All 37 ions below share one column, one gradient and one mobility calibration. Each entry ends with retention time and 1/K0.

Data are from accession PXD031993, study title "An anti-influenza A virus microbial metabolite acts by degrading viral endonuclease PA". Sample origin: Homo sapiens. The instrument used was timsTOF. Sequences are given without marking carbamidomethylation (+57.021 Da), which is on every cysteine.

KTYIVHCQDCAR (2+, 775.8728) RT 7.8 min; 1/K0 = 1.026
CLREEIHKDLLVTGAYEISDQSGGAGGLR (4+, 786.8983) RT 52.6 min; 1/K0 = 1.020
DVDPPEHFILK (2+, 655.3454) RT 45.1 min; 1/K0 = 0.965
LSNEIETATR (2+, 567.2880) RT 17.9 min; 1/K0 = 0.871
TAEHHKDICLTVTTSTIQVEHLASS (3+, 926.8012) RT 45.7 min; 1/K0 = 1.029
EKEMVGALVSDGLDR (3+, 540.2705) RT 43.9 min; 1/K0 = 0.789
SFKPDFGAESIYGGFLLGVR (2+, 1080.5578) RT 81.3 min; 1/K0 = 1.260
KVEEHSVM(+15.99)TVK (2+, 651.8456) RT 7.2 min; 1/K0 = 0.949
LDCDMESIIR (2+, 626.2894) RT 47.2 min; 1/K0 = 0.925
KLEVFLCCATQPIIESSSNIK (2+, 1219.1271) RT 65.3 min; 1/K0 = 1.324
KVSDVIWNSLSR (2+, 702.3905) RT 49.9 min; 1/K0 = 1.007
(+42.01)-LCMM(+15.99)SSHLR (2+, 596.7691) RT 33.5 min; 1/K0 = 0.945
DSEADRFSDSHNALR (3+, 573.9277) RT 17.1 min; 1/K0 = 0.844
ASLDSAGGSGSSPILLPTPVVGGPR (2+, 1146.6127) RT 69.7 min; 1/K0 = 1.263
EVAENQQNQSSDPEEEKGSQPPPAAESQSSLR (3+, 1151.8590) RT 18.3 min; 1/K0 = 1.079
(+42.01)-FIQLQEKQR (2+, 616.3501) RT 28.1 min; 1/K0 = 0.945
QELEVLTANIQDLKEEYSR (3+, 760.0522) RT 69.1 min; 1/K0 = 0.960
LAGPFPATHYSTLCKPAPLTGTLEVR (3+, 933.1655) RT 57.5 min; 1/K0 = 1.054
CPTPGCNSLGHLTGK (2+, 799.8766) RT 23.4 min; 1/K0 = 1.049
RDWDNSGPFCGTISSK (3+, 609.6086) RT 37.1 min; 1/K0 = 0.810
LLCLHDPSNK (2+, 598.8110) RT 22.3 min; 1/K0 = 0.925
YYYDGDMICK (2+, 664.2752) RT 36.0 min; 1/K0 = 0.972
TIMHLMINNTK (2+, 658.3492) RT 36.4 min; 1/K0 = 0.982
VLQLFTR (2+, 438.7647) RT 47.9 min; 1/K0 = 0.804
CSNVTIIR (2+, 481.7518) RT 22.5 min; 1/K0 = 0.825
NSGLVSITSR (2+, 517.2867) RT 28.4 min; 1/K0 = 0.851
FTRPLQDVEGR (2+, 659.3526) RT 22.4 min; 1/K0 = 0.975
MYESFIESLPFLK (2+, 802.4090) RT 87.4 min; 1/K0 = 1.057
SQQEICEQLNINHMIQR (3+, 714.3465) RT 48.3 min; 1/K0 = 0.965
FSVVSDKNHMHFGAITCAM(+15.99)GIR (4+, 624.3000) RT 42.5 min; 1/K0 = 0.897
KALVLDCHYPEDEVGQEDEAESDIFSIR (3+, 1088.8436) RT 62.5 min; 1/K0 = 1.075
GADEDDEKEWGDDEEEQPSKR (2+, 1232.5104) RT 13.9 min; 1/K0 = 1.212
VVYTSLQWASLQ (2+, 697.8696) RT 73.6 min; 1/K0 = 0.992
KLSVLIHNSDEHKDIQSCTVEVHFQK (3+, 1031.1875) RT 32.7 min; 1/K0 = 1.097
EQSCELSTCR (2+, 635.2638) RT 10.1 min; 1/K0 = 0.921
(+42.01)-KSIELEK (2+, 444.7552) RT 11.0 min; 1/K0 = 0.806
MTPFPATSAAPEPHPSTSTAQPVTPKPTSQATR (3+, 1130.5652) RT 36.5 min; 1/K0 = 1.125